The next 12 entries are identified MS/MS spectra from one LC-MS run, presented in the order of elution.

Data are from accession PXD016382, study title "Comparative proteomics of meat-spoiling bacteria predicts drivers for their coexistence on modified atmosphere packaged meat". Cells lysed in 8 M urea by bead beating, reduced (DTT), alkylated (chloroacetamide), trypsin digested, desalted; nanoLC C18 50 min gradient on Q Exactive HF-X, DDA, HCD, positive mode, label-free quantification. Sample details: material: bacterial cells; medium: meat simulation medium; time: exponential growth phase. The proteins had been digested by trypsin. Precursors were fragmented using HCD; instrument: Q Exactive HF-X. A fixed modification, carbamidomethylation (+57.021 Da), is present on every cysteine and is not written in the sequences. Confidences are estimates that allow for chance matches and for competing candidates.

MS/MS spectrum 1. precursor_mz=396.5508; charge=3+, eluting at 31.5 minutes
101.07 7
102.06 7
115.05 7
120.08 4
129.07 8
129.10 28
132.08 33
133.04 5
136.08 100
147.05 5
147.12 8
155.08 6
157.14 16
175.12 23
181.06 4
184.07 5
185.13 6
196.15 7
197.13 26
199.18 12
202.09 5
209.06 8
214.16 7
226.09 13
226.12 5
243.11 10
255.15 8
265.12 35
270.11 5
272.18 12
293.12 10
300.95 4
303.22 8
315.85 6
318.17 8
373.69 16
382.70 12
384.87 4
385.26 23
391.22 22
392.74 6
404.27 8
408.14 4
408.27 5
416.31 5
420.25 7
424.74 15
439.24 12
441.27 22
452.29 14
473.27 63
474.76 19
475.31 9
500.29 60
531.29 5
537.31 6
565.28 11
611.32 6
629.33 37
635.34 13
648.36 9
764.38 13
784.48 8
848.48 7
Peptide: NQPGDM[Oxidation]LLKR (probable)
Fragment annotation: 101.07 -> Imm-Q, 175.12 -> y1, 226.09 -> b2-NH3, 243.11 -> b2, 303.22 -> y2, 315.85 -> y8^3, 392.74 -> y7-CH4SO^2, 416.31 -> y3, 424.74 -> y7^2, 441.27 -> y8-CH4SO^2, 473.27 -> y8^2, 784.48 -> y7-CH4SO, 848.48 -> y7

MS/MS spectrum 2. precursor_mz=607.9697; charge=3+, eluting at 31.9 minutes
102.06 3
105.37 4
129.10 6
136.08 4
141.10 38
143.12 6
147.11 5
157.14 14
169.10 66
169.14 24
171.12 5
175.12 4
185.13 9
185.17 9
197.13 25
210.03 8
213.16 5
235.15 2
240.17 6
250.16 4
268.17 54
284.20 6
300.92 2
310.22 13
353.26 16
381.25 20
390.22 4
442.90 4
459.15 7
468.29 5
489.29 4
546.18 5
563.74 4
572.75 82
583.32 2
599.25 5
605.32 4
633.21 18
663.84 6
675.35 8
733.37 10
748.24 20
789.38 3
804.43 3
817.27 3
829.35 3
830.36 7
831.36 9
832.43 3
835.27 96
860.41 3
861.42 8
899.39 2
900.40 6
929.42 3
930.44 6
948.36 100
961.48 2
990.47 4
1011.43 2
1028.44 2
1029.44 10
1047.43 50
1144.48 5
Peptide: VRDYAQVEGEGEVSQR (probable)
Fragment annotation: 102.06 -> Imm-E, 136.08 -> Imm-Y, 175.12 -> y1, 390.22 -> y3, 489.29 -> y4, 605.32 -> b5, 675.35 -> y6, 733.37 -> b6, 861.42 -> y8, 961.48 -> b8, 990.47 -> y9

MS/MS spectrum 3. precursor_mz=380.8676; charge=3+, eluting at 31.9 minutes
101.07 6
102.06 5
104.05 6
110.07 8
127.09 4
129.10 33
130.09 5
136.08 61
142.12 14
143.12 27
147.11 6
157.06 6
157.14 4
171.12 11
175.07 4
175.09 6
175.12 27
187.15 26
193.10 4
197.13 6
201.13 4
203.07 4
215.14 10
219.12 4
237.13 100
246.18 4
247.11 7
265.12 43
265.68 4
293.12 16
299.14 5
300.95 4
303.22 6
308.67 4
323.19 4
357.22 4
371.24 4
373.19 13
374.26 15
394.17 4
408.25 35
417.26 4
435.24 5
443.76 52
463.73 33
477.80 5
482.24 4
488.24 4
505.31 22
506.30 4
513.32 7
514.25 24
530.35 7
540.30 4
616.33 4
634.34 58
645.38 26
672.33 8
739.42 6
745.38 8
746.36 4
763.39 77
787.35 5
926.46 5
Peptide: ITYEEMAKR (confident)
Fragment annotation: 102.06 -> Imm-E, 104.05 -> Imm-M, 136.08 -> Imm-Y, 175.12 -> y1, 187.15 -> a2, 197.13 -> b2-H2O, 215.14 -> b2, 237.13 -> TY-CO internal, 247.11 -> TY-H2O internal, 265.12 -> TY internal, 293.12 -> YE internal, 303.22 -> y2, 308.67 -> y5-H2O^2, 373.19 -> y6-H2O^2, 374.26 -> y3, 394.17 -> TYE internal, 463.73 -> y7^2, 514.25 -> y8^2, 616.33 -> y5-H2O, 634.34 -> y5, 745.38 -> y6-H2O, 746.36 -> y6-NH3, 763.39 -> y6, 926.46 -> y7

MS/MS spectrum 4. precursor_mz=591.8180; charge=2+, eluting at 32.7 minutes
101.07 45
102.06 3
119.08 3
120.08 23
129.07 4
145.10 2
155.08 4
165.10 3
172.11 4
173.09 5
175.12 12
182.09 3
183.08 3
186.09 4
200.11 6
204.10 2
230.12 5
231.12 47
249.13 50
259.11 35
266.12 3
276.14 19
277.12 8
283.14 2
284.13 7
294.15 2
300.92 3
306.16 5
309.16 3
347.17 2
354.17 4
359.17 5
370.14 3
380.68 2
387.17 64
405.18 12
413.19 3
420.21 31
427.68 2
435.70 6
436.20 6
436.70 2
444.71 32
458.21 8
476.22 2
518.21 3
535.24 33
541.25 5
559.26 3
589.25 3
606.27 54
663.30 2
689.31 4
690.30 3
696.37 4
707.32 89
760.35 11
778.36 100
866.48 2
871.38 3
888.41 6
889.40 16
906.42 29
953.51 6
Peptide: TQSGIVYASTR (probable)
Fragment annotation: 101.07 -> Imm-Q, 175.12 -> y1, 230.12 -> b2, 696.37 -> y6, 866.48 -> y8, 953.51 -> y9
Likely also present: EFQATADNMR/2 at m/z 591.77, with 277.12 -> b2, 306.16 -> y2, 405.18 -> b3, 420.21 -> y3, 476.22 -> b4, 535.24 -> y4, 606.27 -> y5, 707.32 -> y6, 778.36 -> y7, 906.42 -> y8

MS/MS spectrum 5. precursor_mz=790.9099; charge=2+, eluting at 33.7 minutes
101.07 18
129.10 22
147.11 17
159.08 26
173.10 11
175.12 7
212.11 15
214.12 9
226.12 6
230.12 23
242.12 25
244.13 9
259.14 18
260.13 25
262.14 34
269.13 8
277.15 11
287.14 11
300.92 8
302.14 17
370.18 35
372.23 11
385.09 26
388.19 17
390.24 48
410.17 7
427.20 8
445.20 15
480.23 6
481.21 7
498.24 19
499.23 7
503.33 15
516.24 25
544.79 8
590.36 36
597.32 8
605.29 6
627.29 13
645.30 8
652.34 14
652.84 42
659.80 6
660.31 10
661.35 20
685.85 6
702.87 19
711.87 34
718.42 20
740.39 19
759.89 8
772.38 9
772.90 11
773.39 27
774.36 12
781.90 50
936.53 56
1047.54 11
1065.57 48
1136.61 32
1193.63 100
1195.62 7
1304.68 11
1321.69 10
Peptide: TGTQGAEFAQSIKDK (confident)
Fragment annotation: 101.07 -> Imm-Q, 129.10 -> y1-H2O, 147.11 -> y1, 159.08 -> b2, 212.11 -> TQ-H2O internal, 230.12 -> TQ internal, 242.12 -> b3-H2O, 244.13 -> y2-H2O, 260.13 -> b3, 262.14 -> y2, 269.13 -> GTQ-H2O internal, 287.14 -> GTQ internal, 370.18 -> b4-H2O, 372.23 -> y3-H2O, 388.19 -> b4, 390.24 -> y3, 427.20 -> b5-H2O, 498.24 -> b6-H2O, 503.33 -> y4, 590.36 -> y5, 597.32 -> y11^2, 627.29 -> b7-H2O, 652.34 -> y12-H2O^2, 652.84 -> y12-NH3^2, 661.35 -> y12^2, 702.87 -> y13-H2O^2, 711.87 -> y13^2, 718.42 -> y6, 740.39 -> y14^2, 774.36 -> b8-H2O, 781.90 -> prec-H2O^2, 936.53 -> y8, 1065.57 -> y9, 1136.61 -> y10, 1193.63 -> y11, 1321.69 -> y12

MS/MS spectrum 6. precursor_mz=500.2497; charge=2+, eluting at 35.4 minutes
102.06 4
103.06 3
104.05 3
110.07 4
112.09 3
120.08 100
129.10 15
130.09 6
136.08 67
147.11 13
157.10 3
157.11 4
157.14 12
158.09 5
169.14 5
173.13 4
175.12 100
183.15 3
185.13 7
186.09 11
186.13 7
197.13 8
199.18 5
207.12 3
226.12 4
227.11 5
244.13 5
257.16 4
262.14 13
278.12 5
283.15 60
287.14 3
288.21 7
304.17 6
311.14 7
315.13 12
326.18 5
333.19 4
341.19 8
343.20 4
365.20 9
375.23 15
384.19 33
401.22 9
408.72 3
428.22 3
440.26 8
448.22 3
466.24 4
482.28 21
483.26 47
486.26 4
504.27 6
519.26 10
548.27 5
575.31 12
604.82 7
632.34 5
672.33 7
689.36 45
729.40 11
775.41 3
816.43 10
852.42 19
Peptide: FYNAELDK (confident)
Fragment annotation: 102.06 -> Imm-E, 120.08 -> Imm-F, 129.10 -> y1-H2O, 130.09 -> y1-NH3, 136.08 -> Imm-Y, 147.11 -> y1, 158.09 -> NA-CO internal, 186.09 -> NA internal, 244.13 -> y2-H2O, 262.14 -> y2, 278.12 -> YN internal, 283.15 -> a2, 311.14 -> b2, 315.13 -> NAE internal, 375.23 -> y3, 428.22 -> NAEL internal, 486.26 -> y4-H2O, 504.27 -> y4, 575.31 -> y5, 672.33 -> y6-NH3, 689.36 -> y6, 852.42 -> y7

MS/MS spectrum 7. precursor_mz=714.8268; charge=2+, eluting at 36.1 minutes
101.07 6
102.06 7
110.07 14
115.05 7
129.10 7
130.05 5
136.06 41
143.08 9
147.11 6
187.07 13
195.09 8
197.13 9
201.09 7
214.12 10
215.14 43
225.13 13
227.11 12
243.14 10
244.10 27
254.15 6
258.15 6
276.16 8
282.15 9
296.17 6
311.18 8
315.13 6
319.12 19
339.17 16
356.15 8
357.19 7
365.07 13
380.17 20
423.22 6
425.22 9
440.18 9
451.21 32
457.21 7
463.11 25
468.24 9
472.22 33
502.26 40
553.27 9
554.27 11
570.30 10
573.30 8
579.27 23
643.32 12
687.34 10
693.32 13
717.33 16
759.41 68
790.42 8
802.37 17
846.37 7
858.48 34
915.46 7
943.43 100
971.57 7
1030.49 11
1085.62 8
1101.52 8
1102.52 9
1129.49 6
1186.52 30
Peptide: ELGGEPEYEYSR (confident)
Fragment annotation: 102.06 -> a1, 215.14 -> a2, 225.13 -> b2-H2O, 243.14 -> b2, 244.10 -> GGE internal, 282.15 -> b3-H2O, 339.17 -> b4-H2O, 356.15 -> EPE internal, 357.19 -> b4, 425.22 -> y3, 472.22 -> y7^2, 554.27 -> y4, 717.33 -> y5, 846.37 -> y6, 943.43 -> y7, 1129.49 -> y9, 1186.52 -> y10
Likely also present: AAAENIVPNTTGAAK/2 at m/z 714.39, with 143.08 -> b2, 147.11 -> y1, 214.12 -> b3, 457.21 -> b5, 570.30 -> b6, 759.41 -> y8, 858.48 -> y9, 971.57 -> y10, 1085.62 -> y11

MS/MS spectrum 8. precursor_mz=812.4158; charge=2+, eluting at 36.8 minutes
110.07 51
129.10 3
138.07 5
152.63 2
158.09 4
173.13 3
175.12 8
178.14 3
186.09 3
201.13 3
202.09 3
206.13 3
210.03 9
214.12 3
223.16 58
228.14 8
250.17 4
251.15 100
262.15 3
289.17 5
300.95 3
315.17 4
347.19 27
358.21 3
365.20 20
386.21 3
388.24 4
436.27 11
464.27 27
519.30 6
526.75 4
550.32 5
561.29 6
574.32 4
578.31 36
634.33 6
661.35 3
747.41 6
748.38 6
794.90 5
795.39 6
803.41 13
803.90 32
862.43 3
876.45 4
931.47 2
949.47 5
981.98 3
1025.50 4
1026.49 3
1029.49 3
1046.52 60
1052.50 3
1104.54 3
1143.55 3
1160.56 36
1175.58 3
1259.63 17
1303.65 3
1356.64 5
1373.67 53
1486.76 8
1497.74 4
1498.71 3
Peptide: HLNVNPSNSSWVNR (confident)
Fragment annotation: 110.07 -> Imm-H, 158.09 -> y1-NH3, 175.12 -> y1, 202.09 -> SN internal, 214.12 -> NV internal, 223.16 -> a2, 228.14 -> LN internal, 251.15 -> b2, 289.17 -> y2, 347.19 -> b3-H2O, 365.20 -> b3, 388.24 -> y3, 436.27 -> a4, 464.27 -> b4, 550.32 -> a5, 561.29 -> b5-NH3, 574.32 -> y4, 578.31 -> b5, 661.35 -> y5, 748.38 -> y6, 803.41 -> prec-H2O^2, 803.90 -> prec-NH3^2, 862.43 -> y7, 876.45 -> b8, 949.47 -> y8, 1029.49 -> y9-NH3, 1046.52 -> y9, 1160.56 -> y10, 1259.63 -> y11, 1356.64 -> y12-NH3, 1373.67 -> y12, 1486.76 -> y13

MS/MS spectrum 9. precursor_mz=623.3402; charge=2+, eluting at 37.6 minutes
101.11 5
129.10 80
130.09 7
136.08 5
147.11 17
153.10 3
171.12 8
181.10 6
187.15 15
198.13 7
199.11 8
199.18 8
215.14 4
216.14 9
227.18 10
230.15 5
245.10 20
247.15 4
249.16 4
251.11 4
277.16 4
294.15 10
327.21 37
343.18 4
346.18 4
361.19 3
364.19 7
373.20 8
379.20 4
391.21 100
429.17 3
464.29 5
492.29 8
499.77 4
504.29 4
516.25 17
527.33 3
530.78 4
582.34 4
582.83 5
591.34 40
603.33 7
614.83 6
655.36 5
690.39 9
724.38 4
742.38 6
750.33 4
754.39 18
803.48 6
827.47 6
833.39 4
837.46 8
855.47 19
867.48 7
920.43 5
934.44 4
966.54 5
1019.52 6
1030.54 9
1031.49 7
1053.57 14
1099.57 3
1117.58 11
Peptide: KSYLYSIPM[Oxidation]K (confident)
Fragment annotation: 101.11 -> a1, 129.10 -> y1-H2O, 130.09 -> y1-NH3, 136.08 -> Imm-Y, 147.11 -> y1, 198.13 -> b2-H2O, 199.11 -> b2-NH3, 216.14 -> b2, 230.15 -> y2-CH4SO, 294.15 -> y2, 327.21 -> y3-CH4SO, 346.18 -> SYL-H2O internal, 361.19 -> b3-H2O, 364.19 -> SYL internal, 373.20 -> y3-H2O, 379.20 -> b3, 391.21 -> y3, 464.29 -> a4, 492.29 -> b4, 504.29 -> y4, 527.33 -> y5-CH4SO, 591.34 -> prec-CH4SO^2, 614.83 -> prec-NH3^2, 655.36 -> b5, 690.39 -> y6-CH4SO, 724.38 -> b6-H2O, 742.38 -> b6, 754.39 -> y6, 803.48 -> y7-CH4SO, 837.46 -> b7-H2O, 855.47 -> b7, 867.48 -> y7, 966.54 -> y8-CH4SO, 1030.54 -> y8, 1053.57 -> y9-CH4SO, 1099.57 -> b9, 1117.58 -> y9

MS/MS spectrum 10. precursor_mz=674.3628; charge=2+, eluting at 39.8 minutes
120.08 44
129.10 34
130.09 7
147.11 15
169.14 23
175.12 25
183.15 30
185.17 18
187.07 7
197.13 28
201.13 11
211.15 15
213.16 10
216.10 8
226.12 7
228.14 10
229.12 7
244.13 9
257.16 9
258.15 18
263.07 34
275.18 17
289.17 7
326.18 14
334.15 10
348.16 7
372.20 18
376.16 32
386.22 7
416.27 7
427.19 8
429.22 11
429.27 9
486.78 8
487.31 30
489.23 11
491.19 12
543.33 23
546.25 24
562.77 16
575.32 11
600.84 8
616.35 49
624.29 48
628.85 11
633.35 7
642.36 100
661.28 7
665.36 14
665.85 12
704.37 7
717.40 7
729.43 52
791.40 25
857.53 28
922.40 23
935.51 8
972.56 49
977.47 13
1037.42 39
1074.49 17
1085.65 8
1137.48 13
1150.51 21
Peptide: M[Oxidation]DIDKLEAQIR (confident)
Fragment annotation: 175.12 -> y1, 263.07 -> b2, 348.16 -> a3, 376.16 -> b3, 416.27 -> y3, 427.19 -> b4-CH4SO, 429.27 -> y7^2, 486.78 -> y8^2, 487.31 -> y4, 491.19 -> b4, 543.33 -> y9^2, 600.84 -> y10^2, 616.35 -> y5, 642.36 -> prec-CH4SO^2, 665.36 -> prec-H2O^2, 665.85 -> prec-NH3^2, 729.43 -> y6, 857.53 -> y7, 972.56 -> y8, 1085.65 -> y9
Likely also present: VPLDGGFDCPNR/2 at m/z 673.82, with 197.13 -> b2, 289.17 -> y2, 386.22 -> y3, 546.25 -> y4, 661.28 -> y5, 922.40 -> y8, 1037.42 -> y9, 1150.51 -> y10

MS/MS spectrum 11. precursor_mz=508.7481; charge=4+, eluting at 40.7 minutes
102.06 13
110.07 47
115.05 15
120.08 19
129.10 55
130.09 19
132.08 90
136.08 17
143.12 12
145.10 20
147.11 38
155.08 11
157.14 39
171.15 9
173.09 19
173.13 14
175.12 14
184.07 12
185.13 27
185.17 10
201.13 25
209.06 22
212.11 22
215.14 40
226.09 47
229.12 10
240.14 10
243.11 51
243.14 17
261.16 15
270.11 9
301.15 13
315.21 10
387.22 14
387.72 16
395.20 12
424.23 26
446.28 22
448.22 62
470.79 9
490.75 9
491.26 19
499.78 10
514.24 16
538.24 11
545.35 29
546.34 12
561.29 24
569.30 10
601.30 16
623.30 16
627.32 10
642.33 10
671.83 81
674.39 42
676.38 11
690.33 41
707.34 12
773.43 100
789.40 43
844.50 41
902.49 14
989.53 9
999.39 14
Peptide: IEGFHGTDDASLVEHYGGK (probable)
Fragment annotation: 102.06 -> Imm-E, 110.07 -> Imm-H, 120.08 -> Imm-F, 129.10 -> y1-H2O, 130.09 -> y1-NH3, 136.08 -> Imm-Y, 147.11 -> y1, 215.14 -> a2, 243.14 -> b2, 261.16 -> y3, 395.20 -> y7^2, 424.23 -> y4, 561.29 -> y5, 623.30 -> b6-H2O, 671.83 -> b13^2, 690.33 -> y6, 789.40 -> y7, 902.49 -> y8, 989.53 -> y9

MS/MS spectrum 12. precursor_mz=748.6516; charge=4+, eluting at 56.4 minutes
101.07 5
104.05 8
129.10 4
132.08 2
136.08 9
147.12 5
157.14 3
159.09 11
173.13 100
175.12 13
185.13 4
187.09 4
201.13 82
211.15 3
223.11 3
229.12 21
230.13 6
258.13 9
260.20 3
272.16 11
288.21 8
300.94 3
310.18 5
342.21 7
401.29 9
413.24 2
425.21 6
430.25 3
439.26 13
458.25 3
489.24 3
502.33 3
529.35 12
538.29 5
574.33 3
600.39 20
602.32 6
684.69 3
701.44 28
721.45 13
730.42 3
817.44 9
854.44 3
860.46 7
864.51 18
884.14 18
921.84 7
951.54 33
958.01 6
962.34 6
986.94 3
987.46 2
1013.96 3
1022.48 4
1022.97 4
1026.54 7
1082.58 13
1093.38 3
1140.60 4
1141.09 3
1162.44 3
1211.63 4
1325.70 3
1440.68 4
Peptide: DIIAEGIDIHGLAASTADRNNQVDELLK (probable)
Fragment annotation: 101.07 -> Imm-Q, 129.10 -> y1-H2O, 147.12 -> y1, 201.13 -> a2, 229.12 -> b2, 260.20 -> y2, 342.21 -> b3, 413.24 -> b4, 502.33 -> y4, 684.69 -> y19^3, 817.44 -> y23^3, 860.46 -> y24^3, 884.14 -> y25^3, 921.84 -> y26^3, 958.01 -> y18^2, 1026.54 -> y19^2, 1140.60 -> y21^2, 1325.70 -> y25^2